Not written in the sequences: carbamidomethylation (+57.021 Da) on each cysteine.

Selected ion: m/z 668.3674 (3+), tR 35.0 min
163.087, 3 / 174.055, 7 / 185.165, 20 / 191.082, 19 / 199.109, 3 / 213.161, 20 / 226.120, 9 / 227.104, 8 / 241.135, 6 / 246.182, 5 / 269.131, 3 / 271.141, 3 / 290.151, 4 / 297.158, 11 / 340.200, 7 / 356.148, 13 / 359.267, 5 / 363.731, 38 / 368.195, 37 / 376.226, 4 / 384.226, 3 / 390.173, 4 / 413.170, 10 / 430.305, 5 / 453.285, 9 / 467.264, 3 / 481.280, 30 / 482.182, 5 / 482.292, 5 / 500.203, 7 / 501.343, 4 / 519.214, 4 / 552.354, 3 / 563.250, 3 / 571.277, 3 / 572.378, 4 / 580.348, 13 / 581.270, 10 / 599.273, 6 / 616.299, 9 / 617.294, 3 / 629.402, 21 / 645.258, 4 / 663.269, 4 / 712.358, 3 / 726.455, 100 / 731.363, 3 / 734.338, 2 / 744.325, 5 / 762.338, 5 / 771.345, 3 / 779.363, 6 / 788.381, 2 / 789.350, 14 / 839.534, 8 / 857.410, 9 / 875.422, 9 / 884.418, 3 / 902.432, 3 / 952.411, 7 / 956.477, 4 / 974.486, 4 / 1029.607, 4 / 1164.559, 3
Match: LVYPEEGSVW[+3.9949]LPGAAAIVK, 90%
Chemical formula: C94H147N21O27 | Precursor error: +1.4 ppm | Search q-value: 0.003 | Protein's organism: Fusobacterium nucleatum | Neutral mass: 2002.080 Da | Order not shown by the fragments: L1-V2, P4-E6, V18-K19
Annotated peaks:
163.087, 3 "unassigned" / 174.055, 7 "unassigned" / 185.165, 20 "a2" / 191.082, 19 "unassigned" / 199.109, 3 "internal-PE-CO" / 213.161, 20 "b2" / 226.120, 9 "internal-PGA" / 227.104, 8 "internal-PE" / 241.135, 6 "unassigned" / 246.182, 5 "y2" / 269.131, 3 "unassigned" / 271.141, 3 "internal-GAAA" / 290.151, 4 "internal-VW[+3.9949]" / 297.158, 11 "internal-PGAA" / 340.200, 7 "unassigned" / 356.148, 13 "internal-PEE" / 359.267, 5 "y3" / 363.731, 38 "y8^2" / 368.195, 37 "internal-PGAAA" / 376.226, 4 "b3" / 384.226, 3 "unassigned" / 390.173, 4 "unassigned" / 413.170, 10 "internal-PEEG" / 430.305, 5 "y4" / 453.285, 9 "unassigned" / 467.264, 3 "unassigned" / 481.280, 30 "internal-PGAAAI" / 482.182, 5 "unassigned" / 482.292, 5 "unassigned" / 500.203, 7 "internal-PEEGS" / 501.343, 4 "y5" / 519.214, 4 "internal-YPEE" / 552.354, 3 "unassigned" / 563.250, 3 "unassigned" / 571.277, 3 "unassigned" / 572.378, 4 "y6" / 580.348, 13 "unassigned" / 581.270, 10 "unassigned" / 599.273, 6 "internal-PEEGSV" / 616.299, 9 "unassigned" / 617.294, 3 "unassigned" / 629.402, 21 "y7" / 645.258, 4 "unassigned" / 663.269, 4 "unassigned" / 712.358, 3 "unassigned" / 726.455, 100 "y8" / 731.363, 3 "b6" / 734.338, 2 "unassigned" / 744.325, 5 "unassigned" / 762.338, 5 "unassigned" / 771.345, 3 "unassigned" / 779.363, 6 "unassigned" / 788.381, 2 "b7" / 789.350, 14 "unassigned" / 839.534, 8 "y9" / 857.410, 9 "b8-H2O" / 875.422, 9 "b8" / 884.418, 3 "unassigned" / 902.432, 3 "unassigned" / 952.411, 7 "unassigned" / 956.477, 4 "b9-H2O" / 974.486, 4 "b9" / 1029.607, 4 "y10" / 1164.559, 3 "b10"

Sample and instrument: The sample was taken from Fusobacterium nucleatum subsp. nucleatum ATCC 23726. Conditions of this sample: strain: ATCC 23726. Digestion enzyme: trypsin. Mass spectrometer: Orbitrap Fusion. Fragmentation method: HCD.